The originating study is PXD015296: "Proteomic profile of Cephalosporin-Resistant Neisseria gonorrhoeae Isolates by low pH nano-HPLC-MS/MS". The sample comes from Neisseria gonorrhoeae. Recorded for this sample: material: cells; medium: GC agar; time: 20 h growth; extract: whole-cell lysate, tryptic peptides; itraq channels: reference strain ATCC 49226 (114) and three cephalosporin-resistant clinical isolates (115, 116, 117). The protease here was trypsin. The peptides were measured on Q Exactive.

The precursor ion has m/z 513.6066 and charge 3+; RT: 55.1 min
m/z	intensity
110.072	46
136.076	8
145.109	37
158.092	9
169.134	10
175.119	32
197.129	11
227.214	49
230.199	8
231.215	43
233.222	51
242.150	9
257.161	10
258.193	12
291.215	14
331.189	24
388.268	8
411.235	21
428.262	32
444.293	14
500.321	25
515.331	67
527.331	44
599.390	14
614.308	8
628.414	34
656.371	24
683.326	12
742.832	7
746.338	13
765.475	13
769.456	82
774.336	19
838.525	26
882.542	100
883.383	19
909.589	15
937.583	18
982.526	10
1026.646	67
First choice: (+144.10)-WPEGC(+57.02)HIAAVVR
Conf.: near certain, 99%
PTMs: an iTRAQ 4-plex tag on the N-terminus and carbamidomethylation on C5; Calculated monoisotopic mass: 1537.7946 Da; Matched intensity: 32%; Measured neutral mass: 1537.798 Da; Order not shown by the fragments: P2-E3, A9-V11
Ion assignments: 515.331 (y5), 110.072 (immonium H), 145.109 (intact tag), 628.414 (y6), 175.119 (y1), 331.189 (b1), 774.336 (b5), 444.293 (y4), 746.338 (a5), 765.475 (y7), 257.161 (y2-NH3), 982.526 (y9), 242.150 (int. AAV), 158.092 (y1-NH3), 614.308 (b4)
Likely interfering peptide: (+144.10)-ILEVPVGR, 2+, precursor 513.83. Ions: 428.262 (y4), 500.321 (b3), 527.331 (y5), 599.390 (b4), 656.371 (y6), 769.456 (y7)